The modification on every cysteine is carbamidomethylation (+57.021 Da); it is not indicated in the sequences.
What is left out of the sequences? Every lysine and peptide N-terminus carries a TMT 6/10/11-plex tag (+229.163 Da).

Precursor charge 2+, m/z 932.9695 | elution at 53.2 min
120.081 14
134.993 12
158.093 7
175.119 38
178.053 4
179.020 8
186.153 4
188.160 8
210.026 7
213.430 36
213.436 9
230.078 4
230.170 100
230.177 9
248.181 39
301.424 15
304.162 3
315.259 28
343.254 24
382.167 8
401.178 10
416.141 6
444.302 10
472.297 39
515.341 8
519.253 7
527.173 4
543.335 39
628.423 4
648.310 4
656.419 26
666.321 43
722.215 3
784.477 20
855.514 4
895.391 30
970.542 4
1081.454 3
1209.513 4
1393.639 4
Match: IEALQADNDFTNER (prob. 0.99)
Modified residues: only the fixed ones
Bonds covered: 11 of 13
Source protein: Sarcolemmal membrane-associated protein (Slmap, Q3URD3)
Protein positions: 360-373
Protein's organism: Mus musculus
Precursor neutral mass: 1863.924 Da
Matched peaks: 175.119 -> y1; 304.162 -> y2; 519.253 -> y4; 666.321 -> y5; 895.391 -> y7; 1081.454 -> y9; 1209.513 -> y10; 1393.639 -> y12; 343.254 -> b1; 472.297 -> b2; 543.335 -> b3; 656.419 -> b4; 784.477 -> b5; 855.514 -> b6; 970.542 -> b7; 158.093 -> y1-NH3; 401.178 -> y3-NH3; 648.310 -> y5-H2O; 315.259 -> a1; 444.302 -> a2; 515.341 -> a3; 628.423 -> a4; 230.078 -> internal DN; 416.141 -> internal ADND; 120.081 -> immonium F; 230.170 -> intact tag

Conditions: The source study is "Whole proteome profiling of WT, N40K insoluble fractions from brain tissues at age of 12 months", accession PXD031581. Organism of origin: Mus musculus. Proteins were proteolysed with trypsin. Precursors were fragmented using HCD; instrument: Q Exactive HF.